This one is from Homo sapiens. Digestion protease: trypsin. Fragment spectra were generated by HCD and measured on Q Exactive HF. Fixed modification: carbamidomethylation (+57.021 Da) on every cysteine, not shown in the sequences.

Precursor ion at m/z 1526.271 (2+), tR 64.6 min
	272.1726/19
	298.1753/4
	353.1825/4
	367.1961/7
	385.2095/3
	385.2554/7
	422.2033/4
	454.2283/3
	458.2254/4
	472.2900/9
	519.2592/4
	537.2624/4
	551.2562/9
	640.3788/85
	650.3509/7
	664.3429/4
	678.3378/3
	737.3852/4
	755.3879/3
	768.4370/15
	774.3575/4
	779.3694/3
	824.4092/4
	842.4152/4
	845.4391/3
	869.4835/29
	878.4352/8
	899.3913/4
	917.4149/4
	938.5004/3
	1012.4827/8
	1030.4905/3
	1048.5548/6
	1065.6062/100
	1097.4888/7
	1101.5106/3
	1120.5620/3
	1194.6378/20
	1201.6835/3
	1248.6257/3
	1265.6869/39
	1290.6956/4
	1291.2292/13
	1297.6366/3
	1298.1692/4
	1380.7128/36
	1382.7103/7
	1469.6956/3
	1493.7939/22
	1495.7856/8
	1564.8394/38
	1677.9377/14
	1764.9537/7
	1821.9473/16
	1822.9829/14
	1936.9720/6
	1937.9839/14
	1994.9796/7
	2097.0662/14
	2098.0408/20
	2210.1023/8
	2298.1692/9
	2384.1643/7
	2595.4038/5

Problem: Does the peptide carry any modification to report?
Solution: Nope.

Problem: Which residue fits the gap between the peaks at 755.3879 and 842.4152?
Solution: The step is 87.0273; serine (S) has residue mass 87.0320 and matches it.

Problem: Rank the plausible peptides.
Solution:
1. EIQSPLSSICDGSIALDAEPVTQPASLPR: 99%

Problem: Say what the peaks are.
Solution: 272.17 y2 | 298.18 SPL internal | 353.18 b3-H2O | 385.21 SPLS internal | 385.26 y3 | 458.23 b4 | 472.29 y4 | 537.26 b5-H2O | 640.38 y6 | 650.35 b6-H2O | 737.39 b7-H2O | 755.39 b7 | 768.44 y7 | 824.41 b8-H2O | 842.42 b8 | 869.48 y8 | 938.50 b9-NH3 | 1065.61 y10 | 1194.64 y11 | 1265.69 y12 | 1297.64 y25(2+) | 1380.71 y13 | 1469.70 b14-H2O | 1493.79 y14 | 1564.84 y15 | 1677.94 y16 | 1764.95 y17 | 1821.95 y18 | 1936.97 y19 | 2097.07 y20 | 2210.10 y21 | 2384.16 y23

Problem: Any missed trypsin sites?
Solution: No.

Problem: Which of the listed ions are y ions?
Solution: y2, y3, y4, y6, y7, y8, y10, y11, y12, y13, y14, y15, y16, y17, y18, y19, y20, y21, y23 and y25.

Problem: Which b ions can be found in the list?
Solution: b4, b7 and b8.

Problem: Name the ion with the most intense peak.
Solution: The peak at m/z 1065.6062 belongs to y10, i.e. the last 10 residues (PVTQPASLPR), charge 1+.